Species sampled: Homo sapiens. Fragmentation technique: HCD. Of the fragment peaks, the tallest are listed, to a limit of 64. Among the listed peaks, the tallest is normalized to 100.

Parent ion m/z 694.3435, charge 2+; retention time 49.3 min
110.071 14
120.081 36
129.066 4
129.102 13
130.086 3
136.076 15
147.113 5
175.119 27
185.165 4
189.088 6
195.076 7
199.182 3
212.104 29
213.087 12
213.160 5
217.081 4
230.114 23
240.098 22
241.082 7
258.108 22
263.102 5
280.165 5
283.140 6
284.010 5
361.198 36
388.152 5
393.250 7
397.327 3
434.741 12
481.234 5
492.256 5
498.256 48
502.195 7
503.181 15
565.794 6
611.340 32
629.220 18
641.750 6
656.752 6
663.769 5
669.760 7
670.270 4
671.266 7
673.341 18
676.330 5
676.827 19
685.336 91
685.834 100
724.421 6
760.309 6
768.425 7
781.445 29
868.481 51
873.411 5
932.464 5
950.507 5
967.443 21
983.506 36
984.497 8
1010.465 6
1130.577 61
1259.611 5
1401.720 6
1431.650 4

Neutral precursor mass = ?
It is 1386.672 Da, since (m/z − 1.00728) × 2 gives that value.

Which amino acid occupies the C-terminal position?
Arginine (R)

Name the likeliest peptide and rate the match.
{"QEFDSGLLHWR": "firm, 99%"}

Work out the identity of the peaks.
685.834 precursor-NH3++, 685.336 precursor-H2O++, 1130.577 y9, 868.481 y7, 498.256 y3, 120.081 immonium F, 361.198 y2, 983.506 y8, 611.340 y4, 781.445 y6, 175.119 y1, 230.114 a2, 240.098 b2-H2O, 258.108 b2, 503.181 b4-NH3, 110.071 immonium H, 434.741 y7++, 502.195 b4-H2O, 241.082 b2-NH3, 565.794 y9++, 760.309 b7-NH3, 1010.465 b9-NH3, 724.421 y5, 492.256 y8++, 1259.611 y10, 263.102 internal FD, 873.411 b8-NH3, 388.152 b3-NH3, 481.234 y3-NH3

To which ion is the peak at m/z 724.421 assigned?
Assignment for m/z 724.421: y5, i.e. the last 5 residues (LLHWR), charge 1+.